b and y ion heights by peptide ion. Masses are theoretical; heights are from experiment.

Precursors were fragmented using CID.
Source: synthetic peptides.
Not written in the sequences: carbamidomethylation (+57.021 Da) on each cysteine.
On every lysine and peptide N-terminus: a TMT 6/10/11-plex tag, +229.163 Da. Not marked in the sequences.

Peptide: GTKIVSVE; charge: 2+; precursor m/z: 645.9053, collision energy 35
(247.129,10) [y2] (287.192,10) [b1] (388.239,20) [b2] (429.794,210) [b4++] (479.328,719) [b5++] (522.845,999) [b6++] (572.379,619) [b7++] (745.497,20) [b3] (858.581,30) [b4] (903.571,30) [y6]
(957.650,50) [b5] (1004.619,30) [y7] (1044.682,30) [b6]

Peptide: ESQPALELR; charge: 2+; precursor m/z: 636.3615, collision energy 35
(288.203,639) [y2] (359.213,160) [b1] (417.246,20) [y3] (446.245,90) [b2] (530.330,20) [y4] (574.303,410) [b3] (601.367,20) [y5] (671.356,20) [b4] (698.420,280) [y6] (742.393,240) [b5]
(826.478,60) [y7] (855.477,250) [b6] (913.510,310) [y8] (984.520,999) [b7] (1097.604,170) [b8]

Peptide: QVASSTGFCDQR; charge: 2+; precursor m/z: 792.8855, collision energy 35
(303.178,549) [y2] (358.229,260) [b1] (418.204,10) [y3] (457.297,180) [b2] (528.334,180) [b3] (578.235,30) [y4] (615.366,110) [b4] (702.398,80) [b5] (725.304,30) [y5] (782.325,60) [y6]
(803.446,40) [b6] (860.468,60) [b7] (883.373,60) [y7] (970.405,90) [y8] (1007.536,110) [b8] (1057.437,170) [y9] (1128.474,280) [y10] (1167.567,50) [b9] (1227.542,270) [y11] (1282.594,999) [b10]
(1410.652,60) [b11]

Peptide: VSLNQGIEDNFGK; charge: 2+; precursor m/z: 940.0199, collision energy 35
(329.239,289) [b1] (376.276,361) [y1] (416.271,156) [b2] (433.297,265) [y2] (469.743,24) [y6++] (526.285,12) [y7++] (529.355,217) [b3] (580.366,205) [y3] (618.825,48) [y9++] (643.398,265) [b4]
(675.846,48) [y10++] (694.409,999) [y4] (771.456,361) [b5] (809.435,470) [y5] (828.478,337) [b6] (1051.562,132) [y7] (1070.604,132) [b8] (1108.584,325) [y8] (1185.631,445) [b9] (1236.642,48) [y9]
(1299.674,60) [b10] (1350.685,72) [y10] (1446.743,72) [b11] (1463.769,48) [y11] (1503.764,24) [b12] (1550.801,36) [y12]

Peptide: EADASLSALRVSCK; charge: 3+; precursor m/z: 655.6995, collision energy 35
(359.213,103) [b1] (376.276,155) [y1] (430.250,69) [b2] (439.758,17) [y5++] (496.300,34) [y6++] (531.818,34) [y7++] (536.306,138) [y2] (545.277,706) [b3] (575.334,34) [y8++] (616.314,86) [b4]
(622.346,396) [b10++] (623.338,465) [y3] (631.876,69) [y9++] (675.392,103) [y10++] (703.346,138) [b5] (710.911,999) [y11++] (715.396,17) [b12++] (722.407,258) [y4] (768.424,190) [y12++] (795.411,103) [b13++]
(803.943,620) [y13++] (816.430,86) [b6] (903.462,448) [b7] (974.499,138) [b8] (1087.583,34) [b9]

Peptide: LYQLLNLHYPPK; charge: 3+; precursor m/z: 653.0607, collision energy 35
(285.694,25) [y3++] (376.276,562) [y1] (435.755,25) [y5++] (473.328,112) [y2] (492.297,12) [y6++] (506.318,50) [b2] (549.319,12) [y7++] (570.381,999) [y3] (605.861,25) [y8++] (612.869,737) [b8++]
(634.376,961) [b3] (662.403,12) [y9++] (694.400,712) [b9++] (726.432,312) [y10++] (733.445,287) [y4] (747.460,37) [b4] (791.453,75) [b11++] (860.544,25) [b5] (870.503,37) [y5] (974.587,50) [b6]
(1087.671,100) [b7]

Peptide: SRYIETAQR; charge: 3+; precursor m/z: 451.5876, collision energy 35
(175.119,197) [y1] (237.155,182) [b2++] (238.135,15) [y4++] (303.178,76) [y2] (317.202,61) [b1] (318.687,61) [b3++] (359.198,15) [y6++] (374.215,439) [y3] (375.229,136) [b4++] (439.750,363) [b5++]
(440.730,197) [y7++] (473.303,15) [b2] (475.262,454) [y4] (490.274,212) [b6++] (518.780,30) [y8++] (525.793,666) [b7++] (589.822,999) [b8++] (604.305,394) [y5] (717.389,76) [y6] (880.452,76) [y7]
(1050.578,45) [b7]

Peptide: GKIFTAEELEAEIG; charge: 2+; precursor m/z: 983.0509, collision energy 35
(603.368,30) [b7++] (631.330,10) [y6] (667.890,50) [b8++] (724.432,100) [b9++] (760.372,20) [y7] (788.953,280) [b10++] (824.472,270) [b11++] (839.959,40) [y13++] (889.415,999) [y8] (904.602,30) [b4]
(945.535,739) [b13++] (960.452,20) [y9] (1076.687,10) [b6] (1205.729,20) [b7] (1334.772,10) [b8]